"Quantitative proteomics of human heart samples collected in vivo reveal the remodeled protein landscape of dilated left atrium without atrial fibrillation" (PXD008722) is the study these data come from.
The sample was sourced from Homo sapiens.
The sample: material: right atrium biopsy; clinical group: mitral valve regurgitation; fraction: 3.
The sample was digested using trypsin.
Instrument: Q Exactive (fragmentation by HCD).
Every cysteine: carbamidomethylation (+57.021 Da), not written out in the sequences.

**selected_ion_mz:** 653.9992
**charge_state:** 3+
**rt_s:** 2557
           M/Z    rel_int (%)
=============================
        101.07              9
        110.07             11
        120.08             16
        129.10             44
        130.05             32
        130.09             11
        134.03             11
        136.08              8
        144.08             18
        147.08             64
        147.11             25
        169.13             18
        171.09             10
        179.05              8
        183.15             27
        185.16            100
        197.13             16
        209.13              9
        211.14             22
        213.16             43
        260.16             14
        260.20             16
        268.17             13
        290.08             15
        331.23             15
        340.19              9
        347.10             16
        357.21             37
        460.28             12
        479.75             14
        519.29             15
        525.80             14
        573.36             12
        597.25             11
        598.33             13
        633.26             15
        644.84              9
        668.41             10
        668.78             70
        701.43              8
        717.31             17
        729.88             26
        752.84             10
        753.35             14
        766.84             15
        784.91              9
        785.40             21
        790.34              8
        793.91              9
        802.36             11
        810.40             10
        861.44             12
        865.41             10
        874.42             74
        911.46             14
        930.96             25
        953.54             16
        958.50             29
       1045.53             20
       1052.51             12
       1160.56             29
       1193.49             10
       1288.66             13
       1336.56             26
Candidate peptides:
  VLCQ[Deamidated]GLKDSPCQLEALK (0.99)
Mods: deamidation on Q4
Formula: C83H142N22O28S2
Calculated mass: 1958.9805 Da
Error: -2.4 ppm
Share of listed intensity explained: 50%
Bond coverage: 13 of 16
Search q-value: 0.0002
Protein: Ribonuclease inhibitor (RNH1, P13489)
Residues: 189-205
Taxon: Homo sapiens
Neutral mass: 1958.976 Da
Order taken from the database: C3-Q4, G5-L6, C11-Q12
Fragment annotation:
y1 147.11
y2 260.20
y3 331.23
y4 460.28
y5 573.36
y7 861.44
y8 958.50
y8^2+ 479.75
y9 1045.53
y10 1160.56
y11 1288.66
y11^2+ 644.84
y13^2+ 729.88
y15^2+ 874.42
y16^2+ 930.96
b2 213.16
y1-H2O 129.10
y1-NH3 130.09
y14-H2O^2+ 785.40
y15-H2O^2+ 865.41
a2 185.16
internal CQ[Deamidated] 290.08
internal CQ[Deamidated]G 347.10
internal LKD 357.21
immonium Q 101.07